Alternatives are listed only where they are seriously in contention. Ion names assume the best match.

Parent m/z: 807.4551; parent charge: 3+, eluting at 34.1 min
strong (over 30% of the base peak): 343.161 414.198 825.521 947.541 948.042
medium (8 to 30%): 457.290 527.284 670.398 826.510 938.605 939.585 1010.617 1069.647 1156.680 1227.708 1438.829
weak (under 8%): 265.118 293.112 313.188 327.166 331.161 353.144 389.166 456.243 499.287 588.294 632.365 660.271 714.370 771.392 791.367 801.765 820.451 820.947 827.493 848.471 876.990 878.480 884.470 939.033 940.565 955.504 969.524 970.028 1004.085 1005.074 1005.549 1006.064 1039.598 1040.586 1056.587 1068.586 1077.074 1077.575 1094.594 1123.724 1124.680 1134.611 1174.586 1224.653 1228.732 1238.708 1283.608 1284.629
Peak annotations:
457.290	y_4
670.398	y_7 +GGV
939.585	y_10 +LGV
1010.617	y_11 +A
1238.708	y_13 +DI
1438.829	y_15 +SL
947.541	y_20(2+)
1004.085	y_21(2+) +I
1039.598	y_22(2+) +A
343.161	b_3 +DVQ
414.198	b_4 +A
527.284	b_5 +I
939.033	y_20-NH3(2+)
499.287	a_5
801.765	p-NH3(3+)
313.188	int. QAI
456.243	int. PTGSI
948.042	y_20(2+) M+1
Sequences that fit:
* DVQAIPTGSISLDIALGVGGVPKGR, probability 90%
Mods: none
Formula: C106H182N30O34
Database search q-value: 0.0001
Order taken from the database: D1-Q3, P6-I10, S11-L12, D13-I14, L16-V18, G19-V21, P22-R25
Apparently also in the isolation window: TSAEASMIPVVLEIR [z=2] - b_4 389.166, y_7 825.521, y_8 938.605, y_9 1069.647, y_10 1156.680, y_11 1227.708

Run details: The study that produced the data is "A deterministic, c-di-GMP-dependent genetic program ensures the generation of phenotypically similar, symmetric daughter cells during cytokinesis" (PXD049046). The material is from Myxococcus xanthus. The sample: material: cells; treatment: biotin 100 µM and cephalexin 35 µg/ml; time: 4 h; medium: 1% CTT liquid medium; extract: streptavidin enrichment of biotinylated proteins, on-bead tryptic digest. Digestion was done with trypsin. How were the spectra acquired? On Orbitrap Exploris 480, using HCD.